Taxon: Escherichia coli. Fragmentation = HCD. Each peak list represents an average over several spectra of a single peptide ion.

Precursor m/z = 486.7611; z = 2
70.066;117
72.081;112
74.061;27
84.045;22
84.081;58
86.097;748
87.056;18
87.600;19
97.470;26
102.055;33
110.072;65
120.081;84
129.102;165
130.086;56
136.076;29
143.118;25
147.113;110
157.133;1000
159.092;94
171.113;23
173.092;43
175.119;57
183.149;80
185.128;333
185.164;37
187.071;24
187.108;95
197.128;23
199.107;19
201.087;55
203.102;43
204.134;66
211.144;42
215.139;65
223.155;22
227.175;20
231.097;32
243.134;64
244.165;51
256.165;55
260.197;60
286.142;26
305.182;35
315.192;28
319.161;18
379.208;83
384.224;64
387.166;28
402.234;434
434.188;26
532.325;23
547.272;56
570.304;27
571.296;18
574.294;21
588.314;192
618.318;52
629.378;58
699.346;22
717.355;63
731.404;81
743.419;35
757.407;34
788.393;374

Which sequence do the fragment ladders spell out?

With m/z 486.7611 and charge 2+, the precursor has a neutral mass of 971.508 Da.

From a start of water plus a proton (19.018), the y ions read from the C-terminal end:
y1 147.113: +128.095 = K
y2 204.134: +57.021 = G
y3 305.182: +101.048 = T
y4 402.234: +97.052 = P
y5 588.314: +186.080 = W
y6 717.355: +129.041 = E
y7 788.393: +71.038 = A
Final y -> MH+: 184.12 = a gap consistent with A + L/I

The b ladder begins at 1.007 (a proton) and is read from the N-terminus:
b2 185.128: +184.121 = a gap consistent with A + L/I
b3 256.165: +71.037 = A

Combined: <184.121>AEWPTGK. These steps give only the mass of each gap.

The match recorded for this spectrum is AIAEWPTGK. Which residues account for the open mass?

184.121 = AI (calculated 184.121)
The peptide's calculated mass is 971.508 Da.

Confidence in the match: secure, 99%
Matched peaks: 70.066 is imm P | 74.061 is imm T | 84.045 is imm E-18 | 84.081 is imm K-17 | 86.097 is imm L/I | 102.055 is imm E | 129.102 is y1-18 | 130.086 is y1-17 | 147.113 is y1 | 157.133 is a2 | 159.092 is imm W | 171.113 is int PT-28 | 173.092 is int AE-28 | 185.128 is b2 | 187.108 is y2-17 | 199.107 is int PT | 201.087 is int AE | 204.134 is y2 | 256.165 is b3 | 305.182 is y3 | 384.224 is y4-18 | 387.166 is int AEW | 402.234 is y4 | 570.304 is y5-18 | 588.314 is y5 | 699.346 is y6-18 | 717.355 is y6 | 788.393 is y7